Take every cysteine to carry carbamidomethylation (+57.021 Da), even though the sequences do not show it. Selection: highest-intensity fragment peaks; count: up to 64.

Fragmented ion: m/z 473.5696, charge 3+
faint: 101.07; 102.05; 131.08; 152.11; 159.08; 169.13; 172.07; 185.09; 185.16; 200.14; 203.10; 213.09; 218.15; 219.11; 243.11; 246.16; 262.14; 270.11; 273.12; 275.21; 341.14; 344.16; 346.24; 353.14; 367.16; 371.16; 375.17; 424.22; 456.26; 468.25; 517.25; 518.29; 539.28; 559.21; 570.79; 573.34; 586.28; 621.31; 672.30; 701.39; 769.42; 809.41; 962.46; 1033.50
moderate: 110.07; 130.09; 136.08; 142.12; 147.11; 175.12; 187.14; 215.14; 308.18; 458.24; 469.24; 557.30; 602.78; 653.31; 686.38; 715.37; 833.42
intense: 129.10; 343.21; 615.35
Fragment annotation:
147.11  y1 +K
275.21  y2 +K
346.24  y3 +A
518.29  y5 +GD
615.35  y6 +P
308.18  y6++
686.38  y7 +A
833.42  y8 +M(+15.99)
962.46  y9 +E
1033.50  y10 +A
517.25  y10++
602.78  y12++ +GN
653.31  y13++ +T
215.14  b2 +LT
586.28  b6
129.10  y1-H2O
130.09  y1-NH3
769.42  y8-CH4SO
570.79  y12-CH4SO++
621.31  y13-CH4SO++
187.14  a2
131.08  internal TG-CO
159.08  internal TG
172.07  internal GN
200.14  internal AK
243.11  internal GNA
270.11  internal PGD
273.12  internal TGN
341.14  internal APGD
344.16  internal TGNA
469.24  internal PGDAK
102.05  immonium E
Peptide matches: {"LTGNAEM(+15.99)APGDAKK": "99%"}
PTMs: oxidation on M7 | Precursor error: -0.1 ppm | Backbone bonds with an ion: 11 of 13 | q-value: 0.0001 | Observed mass: 1417.687 Da | Residues the ladder does not order: G3-N4, G10-D11

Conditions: Digestion was done with trypsin. The peptide ions were fragmented by HCD; the mass spectrometer was Orbitrap Exploris 480.